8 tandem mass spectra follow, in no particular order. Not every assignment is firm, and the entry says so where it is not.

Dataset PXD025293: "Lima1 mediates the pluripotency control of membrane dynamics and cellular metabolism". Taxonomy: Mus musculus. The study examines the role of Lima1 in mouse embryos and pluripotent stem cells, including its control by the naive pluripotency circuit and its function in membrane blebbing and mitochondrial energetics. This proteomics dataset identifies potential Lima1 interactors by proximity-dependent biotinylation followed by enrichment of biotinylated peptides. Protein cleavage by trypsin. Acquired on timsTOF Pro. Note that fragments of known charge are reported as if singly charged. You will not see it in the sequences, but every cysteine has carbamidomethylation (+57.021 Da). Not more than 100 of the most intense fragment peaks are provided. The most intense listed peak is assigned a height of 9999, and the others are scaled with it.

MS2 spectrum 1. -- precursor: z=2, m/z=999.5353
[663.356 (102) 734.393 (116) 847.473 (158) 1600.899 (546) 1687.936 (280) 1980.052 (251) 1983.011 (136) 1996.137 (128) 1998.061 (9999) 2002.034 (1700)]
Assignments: 663.356 y6, 734.393 y7, 847.473 y8, 1600.899 y15, 1687.936 y16, 1998.061 precursor
Interpretation: FYSPHGHILVLAGFGNLR
Confidence in the match: 0.90
Alternative assignments: none found
Mods: none; Cleavages seen: 5 of 17; Peptide ends: one end was not made by the enzyme; Residues whose order the peaks leave open: F1-Y2, P4-V10, G13-R18

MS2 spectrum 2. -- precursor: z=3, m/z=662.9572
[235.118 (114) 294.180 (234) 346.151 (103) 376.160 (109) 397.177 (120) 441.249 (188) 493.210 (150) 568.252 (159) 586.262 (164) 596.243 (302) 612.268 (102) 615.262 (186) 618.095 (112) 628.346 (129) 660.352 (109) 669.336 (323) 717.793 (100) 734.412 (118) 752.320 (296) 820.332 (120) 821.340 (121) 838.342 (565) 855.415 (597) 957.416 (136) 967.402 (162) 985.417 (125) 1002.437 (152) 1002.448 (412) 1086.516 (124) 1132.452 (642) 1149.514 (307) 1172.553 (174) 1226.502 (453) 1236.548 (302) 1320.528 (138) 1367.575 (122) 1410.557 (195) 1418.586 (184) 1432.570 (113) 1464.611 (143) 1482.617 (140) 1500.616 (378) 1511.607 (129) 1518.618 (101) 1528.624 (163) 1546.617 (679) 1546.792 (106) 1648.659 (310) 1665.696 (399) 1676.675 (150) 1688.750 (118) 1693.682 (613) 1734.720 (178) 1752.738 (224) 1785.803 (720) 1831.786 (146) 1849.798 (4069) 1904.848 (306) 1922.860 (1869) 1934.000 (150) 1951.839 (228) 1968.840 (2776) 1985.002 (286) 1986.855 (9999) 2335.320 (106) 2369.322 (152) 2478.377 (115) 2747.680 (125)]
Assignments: 235.118 b2, 294.180 y2, 346.151 b3-18, 376.160 b6^2, 441.249 y3, 493.210 b8^2, 596.243 b5-18, 669.336 y5, 820.332 b7-18, 821.340 b7-18 iso1, 838.342 b7, 855.415 y6, 957.416 a8, 967.402 b8-18, 985.417 b8, 1002.448 y7, 1132.452 b9, 1149.514 y8, 1172.553 y9-64, 1236.548 y9, 1432.570 b11, 1482.617 b12-64, 1518.618 a12, 1546.617 b12, 1665.696 a13, 1676.675 b13-17, 1688.750 y13-64, 1693.682 b13, 1734.720 y13-18, 1752.738 y13, 1785.803 y14-64, 1831.786 y14-18, 1849.798 y14, 1986.855 precursor
Interpretation: HPESYHSFM(ox)WNNFFK
Confidence in the match: 0.99
Alternative assignments: none found
Mods: oxidation on M9; Cleavages seen: 10 of 14; Peptide ends: one end was not made by the enzyme; Residues whose order the peaks leave open: E3-H6, F14-K15

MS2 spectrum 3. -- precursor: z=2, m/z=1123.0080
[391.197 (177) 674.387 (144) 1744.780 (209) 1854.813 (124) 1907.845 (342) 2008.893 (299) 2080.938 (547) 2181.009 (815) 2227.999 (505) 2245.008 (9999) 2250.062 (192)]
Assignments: 391.197 b3, 674.387 b6, 1744.780 b17, 1854.813 y18, 1907.845 b18, 2008.893 b19, 2245.008 precursor
Interpretation: YNLIAVSNHYGGM(ox)GGGHYTAF
Confidence in the match: 0.85
Alternative assignments: something else [0.15]
Mods: oxidation on M13; Cleavages seen: 5 of 20; Peptide ends: one end was not made by the enzyme; Residues whose order the peaks leave open: Y1-L3, I4-V6, S7-H17, A20-F21

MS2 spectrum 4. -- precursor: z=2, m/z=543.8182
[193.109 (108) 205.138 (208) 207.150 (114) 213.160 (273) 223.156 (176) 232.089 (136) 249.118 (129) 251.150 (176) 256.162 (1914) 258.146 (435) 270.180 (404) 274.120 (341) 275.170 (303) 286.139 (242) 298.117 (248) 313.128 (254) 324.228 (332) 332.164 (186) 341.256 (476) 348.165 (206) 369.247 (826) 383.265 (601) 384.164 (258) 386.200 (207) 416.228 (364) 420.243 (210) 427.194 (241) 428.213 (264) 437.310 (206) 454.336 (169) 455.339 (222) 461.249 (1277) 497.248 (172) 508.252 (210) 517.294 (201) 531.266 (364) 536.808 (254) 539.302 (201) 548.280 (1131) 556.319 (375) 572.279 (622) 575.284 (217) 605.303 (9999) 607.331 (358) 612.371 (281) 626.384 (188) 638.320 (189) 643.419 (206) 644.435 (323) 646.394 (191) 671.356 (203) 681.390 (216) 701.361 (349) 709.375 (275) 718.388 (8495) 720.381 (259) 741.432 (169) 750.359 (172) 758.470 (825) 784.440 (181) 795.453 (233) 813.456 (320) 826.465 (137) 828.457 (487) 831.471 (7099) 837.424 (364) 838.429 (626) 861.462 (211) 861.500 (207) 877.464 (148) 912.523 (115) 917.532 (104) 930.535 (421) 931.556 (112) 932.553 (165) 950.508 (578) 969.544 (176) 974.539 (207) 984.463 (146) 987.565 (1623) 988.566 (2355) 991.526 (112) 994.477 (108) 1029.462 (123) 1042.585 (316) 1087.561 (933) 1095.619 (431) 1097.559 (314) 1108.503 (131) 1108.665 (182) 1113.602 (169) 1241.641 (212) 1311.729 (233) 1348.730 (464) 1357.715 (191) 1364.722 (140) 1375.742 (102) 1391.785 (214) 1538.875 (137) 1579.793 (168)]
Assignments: 213.160 internal VL, 256.162 b3, 258.146 y2-17, 270.180 internal GVL, 274.120 internal SW, 275.170 y2, 369.247 b4, 383.265 internal GVLL, 461.249 y3, 548.280 y4, 605.303 y5, 626.384 b7, 701.361 y6-17, 718.388 y6, 813.456 y7-18, 831.471 y7, 912.523 y8-18, 930.535 y8, 969.544 y9-18, 987.565 y9
Interpretation: VGVLLGSWQK
Confidence in the match: 0.99
Alternative assignments: none found
Mods: none; Cleavages seen: 8 of 9; Peptide ends: one end was not made by the enzyme; Residues whose order the peaks leave open: Q9-K10

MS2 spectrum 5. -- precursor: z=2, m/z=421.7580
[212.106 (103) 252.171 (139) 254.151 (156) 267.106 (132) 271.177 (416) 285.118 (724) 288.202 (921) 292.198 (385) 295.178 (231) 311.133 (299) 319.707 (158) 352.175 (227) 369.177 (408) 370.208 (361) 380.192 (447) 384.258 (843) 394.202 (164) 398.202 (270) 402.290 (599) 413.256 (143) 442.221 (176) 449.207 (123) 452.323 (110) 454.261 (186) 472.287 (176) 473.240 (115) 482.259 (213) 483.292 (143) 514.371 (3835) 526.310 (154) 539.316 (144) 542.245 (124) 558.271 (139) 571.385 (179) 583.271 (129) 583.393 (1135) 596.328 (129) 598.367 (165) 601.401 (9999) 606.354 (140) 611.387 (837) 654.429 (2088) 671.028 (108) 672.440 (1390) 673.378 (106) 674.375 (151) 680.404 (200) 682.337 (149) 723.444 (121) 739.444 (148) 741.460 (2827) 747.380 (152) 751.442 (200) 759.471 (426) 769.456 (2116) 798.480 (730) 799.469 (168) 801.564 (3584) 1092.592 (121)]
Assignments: 271.177 y2-17, 288.202 y2, 292.198 y5-18^2, 311.133 b4-18, 384.258 y3-17, 514.371 y4, 583.393 y5-18, 601.401 y5, 654.429 y6-18, 672.440 y6, 723.444 y7-18, 741.460 y7
Interpretation: TS(-h2o)ASIILR
Confidence in the match: 0.50
Alternative assignments: T(-h2o)SASIILR [0.35]
Localization is not certain.

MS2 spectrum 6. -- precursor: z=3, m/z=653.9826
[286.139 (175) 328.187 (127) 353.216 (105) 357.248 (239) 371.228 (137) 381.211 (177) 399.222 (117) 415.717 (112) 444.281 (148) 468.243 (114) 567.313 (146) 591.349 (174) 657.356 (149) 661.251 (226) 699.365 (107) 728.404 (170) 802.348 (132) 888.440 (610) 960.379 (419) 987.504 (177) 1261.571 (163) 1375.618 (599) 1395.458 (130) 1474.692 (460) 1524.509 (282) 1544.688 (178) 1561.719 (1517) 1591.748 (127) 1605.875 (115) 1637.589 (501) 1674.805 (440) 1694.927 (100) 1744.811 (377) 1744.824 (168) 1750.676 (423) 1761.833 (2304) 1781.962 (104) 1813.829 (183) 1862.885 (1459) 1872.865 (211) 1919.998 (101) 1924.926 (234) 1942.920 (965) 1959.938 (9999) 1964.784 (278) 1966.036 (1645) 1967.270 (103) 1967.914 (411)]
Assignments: 286.139 b3, 357.248 y3, 371.228 a4, 381.211 b4-18, 399.222 b4, 444.281 y4, 468.243 b5-18, 567.313 b6-18, 591.349 y5, 699.365 b7, 728.404 y6, 802.348 b14^2, 888.440 y7, 987.504 y8, 1261.571 y10, 1375.618 y11, 1474.692 y12, 1544.688 y13-17, 1561.719 y13, 1674.805 y14, 1744.811 y15-17, 1761.833 y15, 1813.829 b16, 1862.885 y16, 1959.938 precursor
Interpretation: PTSISVNNCVCHFSPLK
Confidence in the match: 0.99
Alternative assignments: none found
Mods: only the fixed ones; Cleavages seen: 14 of 16; Peptide ends: one end was not made by the enzyme; Residues whose order the peaks leave open: N8-C9, P15-L16

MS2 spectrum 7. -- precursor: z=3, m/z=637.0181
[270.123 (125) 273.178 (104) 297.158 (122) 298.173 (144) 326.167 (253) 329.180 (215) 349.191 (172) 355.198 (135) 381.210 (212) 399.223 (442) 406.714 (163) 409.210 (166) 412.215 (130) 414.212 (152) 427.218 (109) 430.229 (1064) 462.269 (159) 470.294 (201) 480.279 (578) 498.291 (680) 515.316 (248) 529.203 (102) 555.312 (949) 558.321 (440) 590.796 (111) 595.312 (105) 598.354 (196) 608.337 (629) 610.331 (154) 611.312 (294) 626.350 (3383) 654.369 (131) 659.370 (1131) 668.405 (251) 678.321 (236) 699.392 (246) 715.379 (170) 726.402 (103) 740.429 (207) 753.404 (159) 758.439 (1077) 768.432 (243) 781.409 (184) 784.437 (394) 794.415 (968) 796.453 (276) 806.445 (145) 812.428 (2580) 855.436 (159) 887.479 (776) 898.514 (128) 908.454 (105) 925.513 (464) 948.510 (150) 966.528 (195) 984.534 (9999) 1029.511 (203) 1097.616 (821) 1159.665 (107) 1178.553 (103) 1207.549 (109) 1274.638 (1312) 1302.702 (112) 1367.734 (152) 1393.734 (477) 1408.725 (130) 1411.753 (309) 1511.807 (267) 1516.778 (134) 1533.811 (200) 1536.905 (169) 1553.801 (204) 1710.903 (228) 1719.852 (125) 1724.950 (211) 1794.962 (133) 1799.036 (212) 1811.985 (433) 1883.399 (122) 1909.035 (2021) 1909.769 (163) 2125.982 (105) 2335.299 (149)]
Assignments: 298.173 b3, 326.167 internal PEV, 329.180 internal TVQ, 355.198 internal KPE, 381.210 b4-18, 399.223 b4, 412.215 y4-18, 414.212 internal VQW, 427.218 internal PEVT, 430.229 y4, 470.294 a5, 480.279 b5-18, 498.291 b5, 555.312 internal PEVTK, 558.321 y5, 598.354 a6, 608.337 b6-18, 626.350 b6, 659.370 y6, 740.429 y7-18, 758.439 y7, 784.437 a7, 794.415 b7-18, 806.445 y14^2, 812.428 b7, 887.479 y8, 925.513 b8, 966.528 y9-18, 984.534 y9, 1097.616 y10, 1393.734 y12-18, 1411.753 y12, 1724.950 y15, 1794.962 y16-17, 1811.985 y16, 1909.035 precursor
Interpretation: PSLTVQWLPEVTKPEGK
Confidence in the match: 0.99
Alternative assignments: none found
Mods: none; Cleavages seen: 13 of 16; Peptide ends: one end was not made by the enzyme; Residues whose order the peaks leave open: P14-K17

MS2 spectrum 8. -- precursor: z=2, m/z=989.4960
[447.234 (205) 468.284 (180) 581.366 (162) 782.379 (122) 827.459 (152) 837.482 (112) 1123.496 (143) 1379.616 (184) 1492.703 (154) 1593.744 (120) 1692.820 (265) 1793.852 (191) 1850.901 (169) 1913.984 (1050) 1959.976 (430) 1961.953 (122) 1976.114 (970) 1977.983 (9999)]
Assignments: 447.234 y3, 468.284 b5-18, 581.366 b6-18, 782.379 y6, 837.482 b9-18, 1123.496 y9, 1379.616 y12, 1492.703 y13, 1593.744 y14, 1692.820 y15, 1793.852 y16, 1977.983 precursor
Interpretation: LATVTLGQAGM(ox)HATYYHK
Confidence in the match: 0.85
Alternative assignments: something else [0.15]
Mods: oxidation on M11; Cleavages seen: 8 of 17; Peptide ends: one end was not made by the enzyme; Residues whose order the peaks leave open: L1-A2, G7-A9, G10-H12, A13-Y15, Y16-K18